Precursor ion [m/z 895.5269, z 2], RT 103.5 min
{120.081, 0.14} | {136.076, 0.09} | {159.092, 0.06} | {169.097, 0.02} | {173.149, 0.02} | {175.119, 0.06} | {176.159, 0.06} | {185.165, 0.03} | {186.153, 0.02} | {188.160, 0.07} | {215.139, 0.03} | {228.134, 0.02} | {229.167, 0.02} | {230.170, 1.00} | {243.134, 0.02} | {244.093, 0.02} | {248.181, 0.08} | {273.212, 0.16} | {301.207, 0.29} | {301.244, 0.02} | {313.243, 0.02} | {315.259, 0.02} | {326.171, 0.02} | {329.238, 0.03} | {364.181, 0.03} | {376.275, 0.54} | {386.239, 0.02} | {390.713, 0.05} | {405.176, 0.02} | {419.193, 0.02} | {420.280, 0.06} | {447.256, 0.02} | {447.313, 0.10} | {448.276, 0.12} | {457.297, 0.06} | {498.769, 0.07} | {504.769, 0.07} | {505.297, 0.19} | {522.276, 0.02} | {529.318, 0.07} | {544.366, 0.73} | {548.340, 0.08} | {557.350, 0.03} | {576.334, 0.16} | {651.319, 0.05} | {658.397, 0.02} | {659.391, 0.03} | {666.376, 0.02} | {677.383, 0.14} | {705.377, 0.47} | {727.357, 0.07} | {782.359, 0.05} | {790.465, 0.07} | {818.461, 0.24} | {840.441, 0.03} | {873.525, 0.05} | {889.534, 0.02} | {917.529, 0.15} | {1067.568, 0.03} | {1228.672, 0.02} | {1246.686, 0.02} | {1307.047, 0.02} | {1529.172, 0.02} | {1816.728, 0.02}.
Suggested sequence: (+229.16)-AFGAELVLTDPAK(+229.16) - 99%
Molecular formula: C77[13C]8H138N16[15N]2O23 | Mass error: +0.1 ppm | Matched intensity: 77% | Cleavages seen: 11 of 12 | Measured neutral mass: 1789.039 Da | Residues the ladder does not order: L8-T9
Fragment annotation: immonium F = 120.081, internal PA = 169.097, internal LT = 215.139, intact tag = 230.170, internal EL = 243.134, a1 = 273.212, b1 = 301.207, y1 = 376.275, internal FGAE = 405.176, a2 = 420.280, y2 = 447.313, b2 = 448.276, b3 = 505.297, y3 = 544.366, a4 = 548.340, b4 = 576.334, y4 = 659.391, a5 = 677.383, b5 = 705.377, a6 = 790.465, b6 = 818.461, y6 = 873.525, a7 = 889.534, b7 = 917.529, b10-H2O = 1228.672, b10 = 1246.686

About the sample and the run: Protein cleavage by trypsin. How were the spectra acquired? On Q Exactive, using HCD.